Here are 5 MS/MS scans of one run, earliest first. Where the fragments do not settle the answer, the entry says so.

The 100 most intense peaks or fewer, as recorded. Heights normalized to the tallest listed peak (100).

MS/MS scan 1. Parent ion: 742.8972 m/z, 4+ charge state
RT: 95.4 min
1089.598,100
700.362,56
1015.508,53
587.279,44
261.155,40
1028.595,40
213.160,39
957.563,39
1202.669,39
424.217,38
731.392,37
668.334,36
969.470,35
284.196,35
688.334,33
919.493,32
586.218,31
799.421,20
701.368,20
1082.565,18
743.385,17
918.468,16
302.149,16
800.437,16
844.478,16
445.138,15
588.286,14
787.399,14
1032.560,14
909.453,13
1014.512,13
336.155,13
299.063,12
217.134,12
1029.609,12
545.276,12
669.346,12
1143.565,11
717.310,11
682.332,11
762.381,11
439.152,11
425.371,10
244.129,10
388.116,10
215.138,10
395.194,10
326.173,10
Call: VLEEM(+15.99)GLETIGTHGTTAALALLNDQVKK, probability 60%
Marked peaks: 1028.595 -> y9, 213.160 -> b2, 957.563 -> y8, 731.392 -> y6, 919.493 -> y18²⁺, 1082.565 -> y21-NH3²⁺, 844.478 -> y7
Probable second peptide in the scan: GKTYAFPFGIESQVLYYNK [z=3] - 668.334 -> b6, 700.362 -> y5, 799.421 -> y6, 969.470 -> b9, 1014.512 -> y8

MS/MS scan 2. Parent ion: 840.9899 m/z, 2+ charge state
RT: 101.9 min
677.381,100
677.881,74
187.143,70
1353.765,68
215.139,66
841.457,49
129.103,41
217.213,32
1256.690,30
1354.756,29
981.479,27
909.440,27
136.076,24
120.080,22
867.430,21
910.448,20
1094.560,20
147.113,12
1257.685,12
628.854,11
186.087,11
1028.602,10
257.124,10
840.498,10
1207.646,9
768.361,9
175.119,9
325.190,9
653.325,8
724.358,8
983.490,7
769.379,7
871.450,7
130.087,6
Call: TILPPMTNQVVNLIK, probability 90%
Formula: C76H133N19O21S
Mass error: +0.5 ppm
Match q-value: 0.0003
Taxon: Streptococcus mutans
Marked peaks: 677.381 -> y12²⁺, 677.881 -> y12²⁺ M+1, 187.143 -> a2, 1353.765 -> y12, 215.139 -> b2, 129.103 -> y1-H2O, 1256.690 -> y11, 1354.756 -> y12 M+1, 147.113 -> y1, 1257.685 -> y11 M+1, 628.854 -> y11²⁺, 1028.602 -> y9, 130.087 -> y1-NH3

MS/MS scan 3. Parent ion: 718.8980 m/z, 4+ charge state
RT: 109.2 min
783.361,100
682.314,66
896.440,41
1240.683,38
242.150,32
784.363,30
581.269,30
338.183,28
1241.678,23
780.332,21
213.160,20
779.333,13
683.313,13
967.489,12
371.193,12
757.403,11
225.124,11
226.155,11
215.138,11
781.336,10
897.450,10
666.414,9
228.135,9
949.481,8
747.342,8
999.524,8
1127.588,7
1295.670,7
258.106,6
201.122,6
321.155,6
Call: LQELGLTKEDIPKIVEVALTTNEYR, probability 90%
Formula: C128H214N32O42
Mass error: +1.2 ppm
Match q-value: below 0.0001
Taxon: Streptococcus mutans
Marked peaks: 783.361 -> y6, 682.314 -> y5, 896.440 -> y7, 1240.683 -> b11, 242.150 -> b2, 784.363 -> y6 M+1, 581.269 -> y4, 338.183 -> y2, 1241.678 -> b11 M+1, 213.160 -> int(IV), 683.313 -> y5 M+1, 967.489 -> y8, 371.193 -> b3, 225.124 -> b2-NH3, 226.155 -> int(PK), 215.138 -> int(LT), 897.450 -> y7 M+1, 949.481 -> y8-H2O, 1127.588 -> b10, 258.106 -> int(QE), 321.155 -> y2-NH3

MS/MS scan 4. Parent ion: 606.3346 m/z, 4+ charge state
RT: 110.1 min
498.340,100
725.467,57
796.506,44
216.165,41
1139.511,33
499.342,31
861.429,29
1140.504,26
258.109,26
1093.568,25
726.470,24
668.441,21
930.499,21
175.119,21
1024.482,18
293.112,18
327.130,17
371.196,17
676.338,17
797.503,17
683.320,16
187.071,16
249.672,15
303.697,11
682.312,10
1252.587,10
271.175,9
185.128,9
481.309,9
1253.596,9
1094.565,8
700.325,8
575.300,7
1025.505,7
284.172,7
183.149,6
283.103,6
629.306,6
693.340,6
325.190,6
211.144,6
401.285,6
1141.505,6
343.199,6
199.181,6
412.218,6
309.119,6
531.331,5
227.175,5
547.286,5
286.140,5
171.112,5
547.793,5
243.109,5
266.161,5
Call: LAQDKGVAFYYEAAVAGGIPILR, probability 90%
Formula: C113H176N28O31
Mass error: +1.5 ppm
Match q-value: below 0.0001
Taxon: Streptococcus mutans
Marked peaks: 498.340 -> y4, 725.467 -> y7, 796.506 -> y8, 499.342 -> y4 M+1, 1093.568 -> b10, 726.470 -> y7 M+1, 668.441 -> y6, 930.499 -> b9, 175.119 -> y1, 293.112 -> int(YE), 797.503 -> y8 M+1, 249.672 -> y4²⁺, 271.175 -> y2-NH3, 185.128 -> b2, 481.309 -> y4-NH3, 1094.565 -> b10 M+1, 183.149 -> int(IP-CO), 693.340 -> b12²⁺, 211.144 -> int(IP), 401.285 -> y3, 199.181 -> int(IL-CO), 227.175 -> int(IL), 547.286 -> b10²⁺, 171.112 -> int(VA)

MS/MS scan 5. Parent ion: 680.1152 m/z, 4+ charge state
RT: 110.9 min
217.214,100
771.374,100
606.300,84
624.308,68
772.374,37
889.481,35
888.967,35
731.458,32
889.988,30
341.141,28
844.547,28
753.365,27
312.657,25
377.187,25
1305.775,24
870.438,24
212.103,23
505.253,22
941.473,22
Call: HGQSITFVAPNEMGYLQIIEKLTK, probability 90%
Formula: C123H197N31O36S
Mass error: +2.2 ppm
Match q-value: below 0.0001
Taxon: Streptococcus mutans
Marked peaks: 771.374 -> b7, 606.300 -> b6-H2O, 624.308 -> b6, 772.374 -> b7 M+1, 888.967 -> y15²⁺, 731.458 -> y6, 341.141 -> int(PNE), 844.547 -> y7, 753.365 -> b7-H2O, 312.657 -> b6²⁺, 377.187 -> b7-H2O²⁺, 1305.775 -> y11, 870.438 -> b8, 212.103 -> int(PN), 505.253 -> b5-H2O, 941.473 -> b9

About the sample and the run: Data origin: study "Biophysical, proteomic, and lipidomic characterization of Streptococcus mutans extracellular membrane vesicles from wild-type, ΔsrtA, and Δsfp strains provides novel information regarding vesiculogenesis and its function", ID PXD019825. Taxon: Streptococcus mutans serotype C. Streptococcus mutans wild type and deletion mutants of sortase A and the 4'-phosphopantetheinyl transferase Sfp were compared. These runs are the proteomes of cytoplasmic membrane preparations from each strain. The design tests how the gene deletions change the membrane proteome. Digestion: trypsin. Data acquired on Q Exactive HF.